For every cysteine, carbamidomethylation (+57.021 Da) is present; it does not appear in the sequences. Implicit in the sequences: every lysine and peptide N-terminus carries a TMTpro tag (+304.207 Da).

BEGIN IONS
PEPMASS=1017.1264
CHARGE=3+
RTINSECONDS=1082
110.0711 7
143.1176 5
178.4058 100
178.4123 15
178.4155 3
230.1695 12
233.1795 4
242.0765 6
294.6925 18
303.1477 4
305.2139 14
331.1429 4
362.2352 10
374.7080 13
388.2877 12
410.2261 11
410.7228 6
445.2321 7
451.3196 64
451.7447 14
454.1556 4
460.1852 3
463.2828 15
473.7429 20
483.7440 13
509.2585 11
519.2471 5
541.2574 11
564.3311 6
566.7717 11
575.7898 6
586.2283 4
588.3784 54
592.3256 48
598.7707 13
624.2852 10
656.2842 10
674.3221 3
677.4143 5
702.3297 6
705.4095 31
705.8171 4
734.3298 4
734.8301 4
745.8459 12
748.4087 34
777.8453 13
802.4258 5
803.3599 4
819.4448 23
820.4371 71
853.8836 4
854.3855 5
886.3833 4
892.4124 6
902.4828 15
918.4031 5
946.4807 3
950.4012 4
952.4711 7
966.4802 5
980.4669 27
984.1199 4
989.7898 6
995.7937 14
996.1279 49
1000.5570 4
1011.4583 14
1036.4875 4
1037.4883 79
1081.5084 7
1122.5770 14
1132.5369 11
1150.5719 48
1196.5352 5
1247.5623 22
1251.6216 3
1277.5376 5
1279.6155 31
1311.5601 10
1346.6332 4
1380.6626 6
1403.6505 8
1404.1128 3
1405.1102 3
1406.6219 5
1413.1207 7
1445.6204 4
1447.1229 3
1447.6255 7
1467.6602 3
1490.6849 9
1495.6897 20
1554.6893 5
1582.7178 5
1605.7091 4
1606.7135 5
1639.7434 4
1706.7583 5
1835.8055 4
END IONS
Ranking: {"GTELDCGIETDSGVDDDM[+15.9949]ACHK": "firm, 99%"}
Modifications: oxidation on M18
Mass error: -1.1 ppm
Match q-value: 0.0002
Protein: Caspase-3 (CASP3, P42574)
Position in protein: 165-186
Species: Homo sapiens
Order not fixed by the main ion series: none
Fragment ions: immonium H (110.0711) | y2++ (294.6925) | tag ion (305.2139) | int(CGI) (331.1429) | b1 (362.2352) | y3++ (374.7080) | y4++ (410.2261) | y1 (451.3196) | y5-CH4SO++ (451.7447) | int(CGIE) (460.1852) | b2 (463.2828) | y5++ (483.7440) | y6-CH4SO++ (509.2585) | y6++ (541.2574) | a3 (564.3311) | y7-CH4SO++ (566.7717) | y2 (588.3784) | b3 (592.3256) | y7++ (598.7707) | y8-CH4SO++ (624.2852) | y8++ (656.2842) | a4 (677.4143) | y10-CH4SO++ (702.3297) | b4 (705.4095) | y9++ (705.8171) | y10++ (734.3298) | y10++ isotope (734.8301) | y11-CH4SO++ (745.8459) | y3 (748.4087) | y11++ (777.8453) | b5-H2O (802.4258) | y4 (819.4448) | b5 (820.4371) | y5-CH4SO (902.4828) | y14-CH4SO++ (918.4031) | y14++ (950.4012) | a6 (952.4711) | y5 (966.4802) | b6 (980.4669) | parent-CH4SO+++ (995.7937) | parent-CH4SO+++ isotope (996.1279) | parent-NH3+++ (1011.4583) | b7 (1037.4883) | y6 (1081.5084) | a8 (1122.5770) | y7-CH4SO (1132.5369) | b8 (1150.5719) | y7 (1196.5352) | y8-CH4SO (1247.5623) | a9 (1251.6216) | b9 (1279.6155) | y8 (1311.5601) | y9-CH4SO (1346.6332) | b10 (1380.6626) | y10-CH4SO (1403.6505) | y10 (1467.6602) | y11-CH4SO (1490.6849) | b11 (1495.6897) | y11 (1554.6893) | b12 (1582.7178) | y12-CH4SO (1605.7091) | y12-CH4SO isotope (1606.7135) | b13 (1639.7434) | y13-CH4SO (1706.7583) | y14-CH4SO (1835.8055)

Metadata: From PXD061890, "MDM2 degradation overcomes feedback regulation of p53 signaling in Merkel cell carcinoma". Biological source: Homo sapiens. Peptides were generated by digestion with trypsin. Measured on Orbitrap Fusion Lumos (HCD).